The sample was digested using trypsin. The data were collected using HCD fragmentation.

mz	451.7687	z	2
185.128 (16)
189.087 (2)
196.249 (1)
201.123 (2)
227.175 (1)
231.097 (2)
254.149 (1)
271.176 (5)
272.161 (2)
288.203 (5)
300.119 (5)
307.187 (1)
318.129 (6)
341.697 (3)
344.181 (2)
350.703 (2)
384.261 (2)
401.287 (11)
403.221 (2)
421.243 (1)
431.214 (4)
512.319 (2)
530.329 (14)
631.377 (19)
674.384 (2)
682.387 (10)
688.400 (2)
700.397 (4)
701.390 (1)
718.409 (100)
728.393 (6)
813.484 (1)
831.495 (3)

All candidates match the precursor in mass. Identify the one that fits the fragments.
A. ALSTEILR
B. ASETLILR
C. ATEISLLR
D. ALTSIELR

Candidate A. The number of matched b and y ions is 8 for A, 3 for B, 3 for C and 5 for D.

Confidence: 99%
Peak annotations: b2 185.128 | int. ST 189.087 | int. LS 201.123 | int. IL 227.175 | int. TE 231.097 | b3-H2O 254.149 | y2-NH3 271.176 | b3 272.161 | y2 288.203 | int. STE-H2O 300.119 | y5-H2O++ 307.187 | int. STE 318.129 | int. TEI 344.181 | y6-H2O++ 350.703 | y3-NH3 384.261 | y3 401.287 | int. LSTE 431.214 | y4-H2O 512.319 | y4 530.329 | y5 631.377 | y6-H2O 700.397 | y6 718.409 | y7-H2O 813.484 | y7 831.495